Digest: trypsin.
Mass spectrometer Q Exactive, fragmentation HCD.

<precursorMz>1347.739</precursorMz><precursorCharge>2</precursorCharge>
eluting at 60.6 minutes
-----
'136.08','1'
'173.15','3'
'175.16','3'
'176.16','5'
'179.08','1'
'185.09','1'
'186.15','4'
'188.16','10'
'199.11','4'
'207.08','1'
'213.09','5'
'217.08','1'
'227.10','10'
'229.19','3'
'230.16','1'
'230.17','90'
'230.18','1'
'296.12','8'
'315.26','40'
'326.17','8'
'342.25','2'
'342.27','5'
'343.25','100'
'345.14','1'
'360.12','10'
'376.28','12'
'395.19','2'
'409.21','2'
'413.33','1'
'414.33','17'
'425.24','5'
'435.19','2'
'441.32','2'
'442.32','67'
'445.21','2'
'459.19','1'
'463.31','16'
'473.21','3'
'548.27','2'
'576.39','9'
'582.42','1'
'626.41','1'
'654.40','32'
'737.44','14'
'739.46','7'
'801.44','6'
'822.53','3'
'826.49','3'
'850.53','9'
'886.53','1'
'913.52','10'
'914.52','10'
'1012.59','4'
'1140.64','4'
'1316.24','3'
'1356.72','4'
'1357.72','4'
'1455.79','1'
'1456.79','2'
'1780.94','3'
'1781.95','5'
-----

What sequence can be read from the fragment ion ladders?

Taking the precursor at m/z 1347.739 with its charge of 2+, we get a neutral mass of 2693.463 Da.

y series, C-terminal end first, starting from the mass of water plus a proton (19.018):
y1 376.28: +357.26 = K(+229.16)
y2 463.31: +87.03 = S
y3 576.39: +113.08 = L/I
y4 739.46: +163.07 = Y
y5 826.49: +87.03 = S
y6 913.52: +87.03 = S
y7 1012.59: +99.07 = V
y8 1140.64: +128.05 = Q
y10 1356.72: +216.08 = a gap that fits D + T, or E + S (order open)
y11 1455.79: +99.07 = V
Mass difference, last y ion to MH+: 1238.68 = an open gap

We read the b series from the N-terminus, starting from a proton (1.007):
b1 343.25: +342.24 = L/I with the terminal +229.16
b2 442.32: +99.07 = V
b4 654.40: +212.08 = a gap that fits D + P (order open)
b5 801.44: +147.04 = M(+15.99)
b6 914.52: +113.08 = L/I
b? 1781.95: +867.43 = an open gap

Between the cleavages of b 914.52 and y 1455.79, by the precursor mass: 325.17 = an open gap

Result: [TMT6plex]-LV<gap 212.08>M[Oxidation]L<gap 325.17>V<gap 216.08>QVSSYLSK[TMT6plex], incomplete where a mass is shown. L stands for leucine or isoleucine, which have the same mass.

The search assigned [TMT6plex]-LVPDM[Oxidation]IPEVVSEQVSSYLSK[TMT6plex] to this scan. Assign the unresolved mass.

PD accounts for the 212.08 gap (calc. 212.080).
PEV accounts for the 325.17 gap (calc. 325.164).
SE accounts for the 216.08 gap (calc. 216.075).
The whole peptide comes to 2693.460 Da, against 2693.463 measured.

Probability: 99%
Fragment assignments: 376.28 y1, 463.31 y2, 576.39 y3, 739.46 y4, 826.49 y5, 913.52 y6, 1012.59 y7, 1140.64 y8, 1356.72 y10, 1455.79 y11, 343.25 b1, 442.32 b2, 654.40 b4, 801.44 b5, 914.52 b6, 1781.95 b14, 737.44 b5-CH4SO, 850.53 b6-CH4SO, 315.26 a1, 414.33 a2, 626.41 a4, 886.53 a6, 185.09 internal PD-CO, 199.11 internal PE-CO, 213.09 internal PD, 217.08 internal SE, 227.10 internal PE, 326.17 internal PEV, 345.14 internal SEQ, 360.12 internal PDM[Oxidation], 425.24 internal PEVV, 459.19 internal VPDM[Oxidation], 473.21 internal PDM[Oxidation]I, 136.08 immonium Y, 230.17 tag ion, 1357.72 y10 iso1, 1456.79 y11 iso1